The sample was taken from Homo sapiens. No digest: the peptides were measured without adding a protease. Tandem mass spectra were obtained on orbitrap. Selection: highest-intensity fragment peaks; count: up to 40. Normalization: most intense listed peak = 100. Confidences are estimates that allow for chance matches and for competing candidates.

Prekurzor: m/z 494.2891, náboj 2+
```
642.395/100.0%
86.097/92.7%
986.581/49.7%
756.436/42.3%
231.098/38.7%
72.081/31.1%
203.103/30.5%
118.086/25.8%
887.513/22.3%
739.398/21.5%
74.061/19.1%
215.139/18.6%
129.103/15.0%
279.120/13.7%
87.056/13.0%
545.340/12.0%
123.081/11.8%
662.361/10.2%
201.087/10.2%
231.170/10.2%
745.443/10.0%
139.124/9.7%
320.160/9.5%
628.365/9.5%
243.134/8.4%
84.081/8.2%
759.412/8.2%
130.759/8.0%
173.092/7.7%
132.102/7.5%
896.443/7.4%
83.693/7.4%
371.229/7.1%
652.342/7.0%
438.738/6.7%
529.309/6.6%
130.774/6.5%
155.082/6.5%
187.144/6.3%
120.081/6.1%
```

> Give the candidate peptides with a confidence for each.
IEKEGVTLV
Estimated probability: 95%
Other contenders: -

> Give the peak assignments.
- y1, 118.086
- y2, 231.170
- y7, 745.443
- b2, 243.134
- b3, 371.229
- b7-H2O, 739.398
- a2, 215.139
- imm V, 72.081
- imm T, 74.061
- imm K-NH3, 84.081
- imm L/I, 86.097

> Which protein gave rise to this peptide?
Probable thioesterase PNKD (PNKD, Q8N490), residues 158 to 166.

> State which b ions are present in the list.
b2 and b3.